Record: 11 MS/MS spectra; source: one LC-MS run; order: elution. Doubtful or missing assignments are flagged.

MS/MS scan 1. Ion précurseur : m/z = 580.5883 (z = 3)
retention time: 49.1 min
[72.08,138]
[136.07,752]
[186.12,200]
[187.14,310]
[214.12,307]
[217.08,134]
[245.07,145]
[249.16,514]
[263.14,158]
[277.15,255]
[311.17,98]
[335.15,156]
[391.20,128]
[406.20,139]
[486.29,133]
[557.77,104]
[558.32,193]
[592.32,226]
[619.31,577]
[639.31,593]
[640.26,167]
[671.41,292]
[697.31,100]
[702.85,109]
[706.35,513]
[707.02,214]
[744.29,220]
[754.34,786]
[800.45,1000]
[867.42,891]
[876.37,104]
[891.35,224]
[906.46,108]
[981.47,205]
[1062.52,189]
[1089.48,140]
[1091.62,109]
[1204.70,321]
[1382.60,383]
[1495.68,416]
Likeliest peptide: DELSQEAHYYAEER
Reliability: possible
Ions assigned:
[72.08,138] n/a
[136.07,752] Y immonium
[186.12,200] n/a
[187.14,310] n/a
[214.12,307] n/a
[217.08,134] a2
[245.07,145] b2
[249.16,514] n/a
[263.14,158] n/a
[277.15,255] n/a
[311.17,98] n/a
[335.15,156] n/a
[391.20,128] n/a
[406.20,139] n/a
[486.29,133] n/a
[557.77,104] n/a
[558.32,193] n/a
[592.32,226] n/a
[619.31,577] n/a
[639.31,593] n/a
[640.26,167] n/a
[671.41,292] n/a
[697.31,100] n/a
[702.85,109] n/a
[706.35,513] n/a
[707.02,214] n/a
[744.29,220] n/a
[754.34,786] n/a
[800.45,1000] n/a
[867.42,891] n/a
[876.37,104] n/a
[891.35,224] n/a
[906.46,108] n/a
[981.47,205] n/a
[1062.52,189] n/a
[1089.48,140] n/a
[1091.62,109] n/a
[1204.70,321] n/a
[1382.60,383] y11
[1495.68,416] y12

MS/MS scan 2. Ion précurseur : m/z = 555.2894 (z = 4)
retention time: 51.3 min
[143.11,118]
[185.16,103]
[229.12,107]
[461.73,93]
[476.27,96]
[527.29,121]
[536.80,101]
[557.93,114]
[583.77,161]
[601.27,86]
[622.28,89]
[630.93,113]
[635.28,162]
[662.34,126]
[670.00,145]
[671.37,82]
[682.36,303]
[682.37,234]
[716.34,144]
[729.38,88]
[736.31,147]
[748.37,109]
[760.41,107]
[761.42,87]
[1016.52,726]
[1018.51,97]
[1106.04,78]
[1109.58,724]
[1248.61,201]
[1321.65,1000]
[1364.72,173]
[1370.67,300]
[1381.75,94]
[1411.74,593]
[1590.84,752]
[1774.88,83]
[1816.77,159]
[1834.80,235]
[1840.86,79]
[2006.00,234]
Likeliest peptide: VLSENNHENTLVISDVGLHK
Reliability: possible
Ions assigned:
[143.11,118] n/a
[185.16,103] a2
[229.12,107] n/a
[461.73,93] n/a
[476.27,96] n/a
[527.29,121] n/a
[536.80,101] n/a
[557.93,114] n/a
[583.77,161] n/a
[601.27,86] n/a
[622.28,89] n/a
[630.93,113] n/a
[635.28,162] n/a
[662.34,126] n/a
[670.00,145] n/a
[671.37,82] n/a
[682.36,303] n/a
[682.37,234] n/a
[716.34,144] n/a
[729.38,88] n/a
[736.31,147] n/a
[748.37,109] n/a
[760.41,107] n/a
[761.42,87] n/a
[1016.52,726] n/a
[1018.51,97] n/a
[1106.04,78] n/a
[1109.58,724] precursor^2
[1248.61,201] n/a
[1321.65,1000] n/a
[1364.72,173] n/a
[1370.67,300] n/a
[1381.75,94] n/a
[1411.74,593] n/a
[1590.84,752] n/a
[1774.88,83] n/a
[1816.77,159] n/a
[1834.80,235] n/a
[1840.86,79] n/a
[2006.00,234] y18

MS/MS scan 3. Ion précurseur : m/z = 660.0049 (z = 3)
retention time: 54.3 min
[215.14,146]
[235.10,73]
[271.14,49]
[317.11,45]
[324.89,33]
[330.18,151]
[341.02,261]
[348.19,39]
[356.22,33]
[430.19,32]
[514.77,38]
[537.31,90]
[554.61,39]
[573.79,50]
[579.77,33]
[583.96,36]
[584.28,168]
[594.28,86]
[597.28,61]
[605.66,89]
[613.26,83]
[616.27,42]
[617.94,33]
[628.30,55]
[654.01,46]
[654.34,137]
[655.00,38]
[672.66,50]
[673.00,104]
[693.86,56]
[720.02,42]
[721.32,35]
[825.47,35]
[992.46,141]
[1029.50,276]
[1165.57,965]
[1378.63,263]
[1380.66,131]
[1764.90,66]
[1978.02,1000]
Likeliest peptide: VNGIITPYKPMSMEAAAGK
Reliability: possible
Ions assigned:
[215.14,146] n/a
[235.10,73] n/a
[271.14,49] b3
[317.11,45] n/a
[324.89,33] n/a
[330.18,151] n/a
[341.02,261] n/a
[348.19,39] n/a
[356.22,33] n/a
[430.19,32] n/a
[514.77,38] n/a
[537.31,90] n/a
[554.61,39] n/a
[573.79,50] n/a
[579.77,33] n/a
[583.96,36] n/a
[584.28,168] n/a
[594.28,86] n/a
[597.28,61] n/a
[605.66,89] n/a
[613.26,83] n/a
[616.27,42] n/a
[617.94,33] n/a
[628.30,55] n/a
[654.01,46] precursor-H2O^3
[654.34,137] precursor-NH3^3
[655.00,38] n/a
[672.66,50] n/a
[673.00,104] n/a
[693.86,56] n/a
[720.02,42] n/a
[721.32,35] n/a
[825.47,35] n/a
[992.46,141] y10
[1029.50,276] n/a
[1165.57,965] n/a
[1378.63,263] n/a
[1380.66,131] y13
[1764.90,66] y17
[1978.02,1000] precursor

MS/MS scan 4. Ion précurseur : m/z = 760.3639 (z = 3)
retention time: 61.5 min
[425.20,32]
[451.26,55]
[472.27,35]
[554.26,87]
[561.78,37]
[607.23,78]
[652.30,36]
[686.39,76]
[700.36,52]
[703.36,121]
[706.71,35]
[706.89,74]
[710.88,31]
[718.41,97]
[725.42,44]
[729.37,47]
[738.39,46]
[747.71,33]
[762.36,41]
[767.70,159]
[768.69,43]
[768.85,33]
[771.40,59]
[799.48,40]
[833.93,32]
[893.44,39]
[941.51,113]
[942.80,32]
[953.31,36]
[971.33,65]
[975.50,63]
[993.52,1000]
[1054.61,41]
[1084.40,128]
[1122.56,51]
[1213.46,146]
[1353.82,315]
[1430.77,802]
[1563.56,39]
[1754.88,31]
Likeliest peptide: EVLNMC[Carbamidomethyl]SNNYLGLANNPEVK
Reliability: probable
Modified residues: carbamidomethylation on C6
Calculated monoisotopic mass: 2278.0722 Da
Precursor mass error: -1.0 ppm
Bond coverage: 5 of 19
Ions assigned:
[425.20,32] n/a
[451.26,55] n/a
[472.27,35] y4
[554.26,87] n/a
[561.78,37] n/a
[607.23,78] n/a
[652.30,36] n/a
[686.39,76] n/a
[700.36,52] y6
[703.36,121] n/a
[706.71,35] n/a
[706.89,74] n/a
[710.88,31] n/a
[718.41,97] n/a
[725.42,44] n/a
[729.37,47] n/a
[738.39,46] n/a
[747.71,33] n/a
[762.36,41] n/a
[767.70,159] n/a
[768.69,43] n/a
[768.85,33] n/a
[771.40,59] y7
[799.48,40] n/a
[833.93,32] n/a
[893.44,39] n/a
[941.51,113] y9
[942.80,32] n/a
[953.31,36] n/a
[971.33,65] n/a
[975.50,63] n/a
[993.52,1000] n/a
[1054.61,41] y10
[1084.40,128] n/a
[1122.56,51] n/a
[1213.46,146] n/a
[1353.82,315] n/a
[1430.77,802] n/a
[1563.56,39] n/a
[1754.88,31] n/a

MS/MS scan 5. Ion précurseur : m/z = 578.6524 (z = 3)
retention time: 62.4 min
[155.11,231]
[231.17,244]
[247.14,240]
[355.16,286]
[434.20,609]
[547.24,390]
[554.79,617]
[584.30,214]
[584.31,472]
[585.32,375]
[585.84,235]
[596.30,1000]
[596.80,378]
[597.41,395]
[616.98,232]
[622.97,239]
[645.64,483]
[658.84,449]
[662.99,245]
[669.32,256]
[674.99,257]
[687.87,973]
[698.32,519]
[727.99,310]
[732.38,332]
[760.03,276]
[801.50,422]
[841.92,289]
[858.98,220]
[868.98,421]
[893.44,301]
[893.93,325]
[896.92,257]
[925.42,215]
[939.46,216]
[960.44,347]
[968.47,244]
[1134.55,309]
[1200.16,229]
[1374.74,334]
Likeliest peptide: VFIPSTIGVYGPEVQK
Reliability: possible
Ions assigned:
[155.11,231] n/a
[231.17,244] n/a
[247.14,240] b2
[355.16,286] n/a
[434.20,609] n/a
[547.24,390] n/a
[554.79,617] n/a
[584.30,214] n/a
[584.31,472] n/a
[585.32,375] n/a
[585.84,235] n/a
[596.30,1000] n/a
[596.80,378] n/a
[597.41,395] n/a
[616.98,232] n/a
[622.97,239] n/a
[645.64,483] n/a
[658.84,449] n/a
[662.99,245] n/a
[669.32,256] n/a
[674.99,257] n/a
[687.87,973] y13^2
[698.32,519] n/a
[727.99,310] n/a
[732.38,332] n/a
[760.03,276] n/a
[801.50,422] n/a
[841.92,289] n/a
[858.98,220] n/a
[868.98,421] n/a
[893.44,301] n/a
[893.93,325] n/a
[896.92,257] n/a
[925.42,215] n/a
[939.46,216] n/a
[960.44,347] n/a
[968.47,244] n/a
[1134.55,309] n/a
[1200.16,229] n/a
[1374.74,334] y13

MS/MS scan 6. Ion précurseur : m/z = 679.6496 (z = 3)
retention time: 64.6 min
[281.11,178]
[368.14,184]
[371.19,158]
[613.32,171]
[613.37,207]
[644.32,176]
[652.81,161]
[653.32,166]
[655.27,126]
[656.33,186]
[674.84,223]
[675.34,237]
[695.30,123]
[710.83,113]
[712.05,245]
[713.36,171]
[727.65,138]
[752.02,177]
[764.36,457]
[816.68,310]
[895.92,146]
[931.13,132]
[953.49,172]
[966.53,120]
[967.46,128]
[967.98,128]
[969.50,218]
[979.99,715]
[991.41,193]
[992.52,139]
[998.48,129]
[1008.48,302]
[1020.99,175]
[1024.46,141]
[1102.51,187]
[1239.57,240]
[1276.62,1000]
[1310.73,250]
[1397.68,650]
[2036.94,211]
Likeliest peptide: C[Carbamidomethyl]GIVIDESYIDQGPEWR
Reliability: possible
Ions assigned:
[281.11,178] n/a
[368.14,184] n/a
[371.19,158] n/a
[613.32,171] n/a
[613.37,207] n/a
[644.32,176] y5
[652.81,161] n/a
[653.32,166] n/a
[655.27,126] n/a
[656.33,186] n/a
[674.84,223] n/a
[675.34,237] n/a
[695.30,123] n/a
[710.83,113] n/a
[712.05,245] n/a
[713.36,171] n/a
[727.65,138] n/a
[752.02,177] n/a
[764.36,457] n/a
[816.68,310] n/a
[895.92,146] n/a
[931.13,132] n/a
[953.49,172] n/a
[966.53,120] n/a
[967.46,128] n/a
[967.98,128] n/a
[969.50,218] n/a
[979.99,715] n/a
[991.41,193] n/a
[992.52,139] n/a
[998.48,129] n/a
[1008.48,302] n/a
[1020.99,175] n/a
[1024.46,141] n/a
[1102.51,187] n/a
[1239.57,240] n/a
[1276.62,1000] n/a
[1310.73,250] n/a
[1397.68,650] n/a
[2036.94,211] precursor

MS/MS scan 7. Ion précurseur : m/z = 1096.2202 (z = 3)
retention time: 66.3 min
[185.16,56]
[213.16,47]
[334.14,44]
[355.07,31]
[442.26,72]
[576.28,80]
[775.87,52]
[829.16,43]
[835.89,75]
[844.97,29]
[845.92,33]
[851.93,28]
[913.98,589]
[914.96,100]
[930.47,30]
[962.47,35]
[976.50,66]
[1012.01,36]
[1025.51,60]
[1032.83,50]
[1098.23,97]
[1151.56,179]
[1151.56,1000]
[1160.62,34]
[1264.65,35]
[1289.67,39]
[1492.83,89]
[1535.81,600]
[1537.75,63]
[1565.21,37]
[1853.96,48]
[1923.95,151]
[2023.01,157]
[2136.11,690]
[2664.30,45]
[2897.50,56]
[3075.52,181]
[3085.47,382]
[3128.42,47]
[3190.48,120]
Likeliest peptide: IVPDVVTDQTAAHDLNLGYIPEGYTVESAAK
Reliability: possible
Ions assigned:
[185.16,56] a2
[213.16,47] b2
[334.14,44] n/a
[355.07,31] n/a
[442.26,72] n/a
[576.28,80] y11^2
[775.87,52] n/a
[829.16,43] n/a
[835.89,75] n/a
[844.97,29] n/a
[845.92,33] n/a
[851.93,28] n/a
[913.98,589] n/a
[914.96,100] n/a
[930.47,30] b18^2
[962.47,35] n/a
[976.50,66] n/a
[1012.01,36] b19^2
[1025.51,60] y29^3
[1032.83,50] n/a
[1098.23,97] n/a
[1151.56,179] y11
[1151.56,1000] y22-H2O^2
[1160.62,34] n/a
[1264.65,35] y12
[1289.67,39] n/a
[1492.83,89] n/a
[1535.81,600] n/a
[1537.75,63] y29^2
[1565.21,37] n/a
[1853.96,48] n/a
[1923.95,151] n/a
[2023.01,157] b19
[2136.11,690] b20
[2664.30,45] y25
[2897.50,56] n/a
[3075.52,181] n/a
[3085.47,382] n/a
[3128.42,47] n/a
[3190.48,120] n/a

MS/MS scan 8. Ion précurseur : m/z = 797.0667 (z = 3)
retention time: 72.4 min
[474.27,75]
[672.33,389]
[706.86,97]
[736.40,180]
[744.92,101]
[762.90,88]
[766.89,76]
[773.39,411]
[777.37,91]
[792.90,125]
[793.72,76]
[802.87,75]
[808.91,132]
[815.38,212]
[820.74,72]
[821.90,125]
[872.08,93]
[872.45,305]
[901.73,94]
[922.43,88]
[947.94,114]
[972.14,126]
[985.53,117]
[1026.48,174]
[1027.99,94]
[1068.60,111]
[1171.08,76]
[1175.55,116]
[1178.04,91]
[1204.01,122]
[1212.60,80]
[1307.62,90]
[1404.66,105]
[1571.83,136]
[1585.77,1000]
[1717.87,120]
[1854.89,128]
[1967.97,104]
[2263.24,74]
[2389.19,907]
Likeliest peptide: ADGSIISFEENAAVLVTPDGEVR
Reliability: possible
Ions assigned:
[474.27,75] n/a
[672.33,389] y6
[706.86,97] n/a
[736.40,180] n/a
[744.92,101] n/a
[762.90,88] n/a
[766.89,76] n/a
[773.39,411] y7
[777.37,91] n/a
[792.90,125] n/a
[793.72,76] n/a
[802.87,75] n/a
[808.91,132] n/a
[815.38,212] n/a
[820.74,72] n/a
[821.90,125] n/a
[872.08,93] n/a
[872.45,305] y8
[901.73,94] n/a
[922.43,88] n/a
[947.94,114] n/a
[972.14,126] n/a
[985.53,117] y9
[1026.48,174] n/a
[1027.99,94] n/a
[1068.60,111] n/a
[1171.08,76] n/a
[1175.55,116] n/a
[1178.04,91] n/a
[1204.01,122] n/a
[1212.60,80] n/a
[1307.62,90] n/a
[1404.66,105] b14
[1571.83,136] n/a
[1585.77,1000] n/a
[1717.87,120] b17
[1854.89,128] n/a
[1967.97,104] n/a
[2263.24,74] n/a
[2389.19,907] precursor

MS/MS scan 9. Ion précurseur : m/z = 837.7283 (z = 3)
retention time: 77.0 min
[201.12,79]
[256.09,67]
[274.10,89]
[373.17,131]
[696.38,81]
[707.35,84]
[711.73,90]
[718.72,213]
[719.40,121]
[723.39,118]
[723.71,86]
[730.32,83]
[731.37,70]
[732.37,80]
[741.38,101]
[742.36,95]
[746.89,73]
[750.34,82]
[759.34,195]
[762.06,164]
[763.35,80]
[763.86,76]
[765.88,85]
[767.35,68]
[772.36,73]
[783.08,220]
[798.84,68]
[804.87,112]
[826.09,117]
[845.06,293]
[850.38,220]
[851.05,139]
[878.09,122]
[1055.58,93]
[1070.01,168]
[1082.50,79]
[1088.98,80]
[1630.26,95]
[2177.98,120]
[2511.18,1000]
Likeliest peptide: GSEVPADVGLEMESIAMGNLYNSK
Reliability: possible
Ions assigned:
[201.12,79] n/a
[256.09,67] b3-H2O
[274.10,89] b3
[373.17,131] b4
[696.38,81] n/a
[707.35,84] n/a
[711.73,90] n/a
[718.72,213] n/a
[719.40,121] n/a
[723.39,118] n/a
[723.71,86] n/a
[730.32,83] n/a
[731.37,70] n/a
[732.37,80] n/a
[741.38,101] n/a
[742.36,95] n/a
[746.89,73] n/a
[750.34,82] n/a
[759.34,195] n/a
[762.06,164] n/a
[763.35,80] n/a
[763.86,76] n/a
[765.88,85] n/a
[767.35,68] n/a
[772.36,73] n/a
[783.08,220] n/a
[798.84,68] n/a
[804.87,112] n/a
[826.09,117] n/a
[845.06,293] n/a
[850.38,220] n/a
[851.05,139] n/a
[878.09,122] n/a
[1055.58,93] n/a
[1070.01,168] y20^2
[1082.50,79] n/a
[1088.98,80] n/a
[1630.26,95] n/a
[2177.98,120] n/a
[2511.18,1000] precursor

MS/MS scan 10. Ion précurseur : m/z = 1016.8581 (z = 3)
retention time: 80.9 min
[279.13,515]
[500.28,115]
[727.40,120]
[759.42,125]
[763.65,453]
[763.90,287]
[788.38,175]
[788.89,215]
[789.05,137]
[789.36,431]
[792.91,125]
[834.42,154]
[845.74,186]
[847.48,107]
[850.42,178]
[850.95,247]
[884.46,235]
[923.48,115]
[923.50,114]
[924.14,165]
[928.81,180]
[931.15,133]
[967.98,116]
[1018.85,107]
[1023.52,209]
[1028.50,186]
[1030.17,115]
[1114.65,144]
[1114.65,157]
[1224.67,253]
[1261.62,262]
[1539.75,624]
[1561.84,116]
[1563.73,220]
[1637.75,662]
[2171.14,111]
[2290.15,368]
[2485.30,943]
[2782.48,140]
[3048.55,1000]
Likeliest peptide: EQDLDPVSTAVHWVTQQPGITSAIIGASK
Reliability: possible
Ions assigned:
[279.13,515] n/a
[500.28,115] n/a
[727.40,120] y15-H2O^2
[759.42,125] n/a
[763.65,453] n/a
[763.90,287] n/a
[788.38,175] n/a
[788.89,215] n/a
[789.05,137] n/a
[789.36,431] n/a
[792.91,125] n/a
[834.42,154] n/a
[845.74,186] n/a
[847.48,107] y9
[850.42,178] n/a
[850.95,247] n/a
[884.46,235] n/a
[923.48,115] n/a
[923.50,114] n/a
[924.14,165] n/a
[928.81,180] n/a
[931.15,133] n/a
[967.98,116] b17^2
[1018.85,107] n/a
[1023.52,209] n/a
[1028.50,186] n/a
[1030.17,115] n/a
[1114.65,144] y12
[1114.65,157] n/a
[1224.67,253] y24^2
[1261.62,262] n/a
[1539.75,624] n/a
[1561.84,116] n/a
[1563.73,220] n/a
[1637.75,662] n/a
[2171.14,111] n/a
[2290.15,368] n/a
[2485.30,943] n/a
[2782.48,140] n/a
[3048.55,1000] precursor

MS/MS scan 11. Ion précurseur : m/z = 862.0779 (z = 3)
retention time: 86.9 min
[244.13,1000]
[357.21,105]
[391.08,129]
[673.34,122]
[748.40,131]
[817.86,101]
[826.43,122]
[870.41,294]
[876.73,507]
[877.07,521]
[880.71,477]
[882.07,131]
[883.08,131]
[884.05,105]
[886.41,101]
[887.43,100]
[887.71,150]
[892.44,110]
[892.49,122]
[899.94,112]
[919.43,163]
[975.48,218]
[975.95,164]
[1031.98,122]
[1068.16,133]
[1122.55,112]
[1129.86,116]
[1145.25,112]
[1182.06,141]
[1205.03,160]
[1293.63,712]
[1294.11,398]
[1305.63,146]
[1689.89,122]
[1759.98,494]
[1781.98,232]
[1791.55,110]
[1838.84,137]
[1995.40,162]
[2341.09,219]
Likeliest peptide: LTESEISEMESLSSEALIDYLPQ
Reliability: possible
Ions assigned:
[244.13,1000] y2
[357.21,105] y3
[391.08,129] n/a
[673.34,122] b6
[748.40,131] y6
[817.86,101] n/a
[826.43,122] n/a
[870.41,294] n/a
[876.73,507] n/a
[877.07,521] n/a
[880.71,477] n/a
[882.07,131] n/a
[883.08,131] n/a
[884.05,105] n/a
[886.41,101] n/a
[887.43,100] n/a
[887.71,150] n/a
[892.44,110] n/a
[892.49,122] n/a
[899.94,112] n/a
[919.43,163] n/a
[975.48,218] n/a
[975.95,164] n/a
[1031.98,122] n/a
[1068.16,133] n/a
[1122.55,112] n/a
[1129.86,116] n/a
[1145.25,112] n/a
[1182.06,141] n/a
[1205.03,160] n/a
[1293.63,712] n/a
[1294.11,398] n/a
[1305.63,146] n/a
[1689.89,122] n/a
[1759.98,494] n/a
[1781.98,232] n/a
[1791.55,110] n/a
[1838.84,137] n/a
[1995.40,162] n/a
[2341.09,219] b21

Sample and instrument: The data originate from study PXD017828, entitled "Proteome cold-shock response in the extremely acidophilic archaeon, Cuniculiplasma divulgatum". Origin (species): Cuniculiplasma divulgatum. Sample details: strain: S5 (JCM 30642T); material: cells; medium: modified DSMZ medium 88. Protease: trypsin.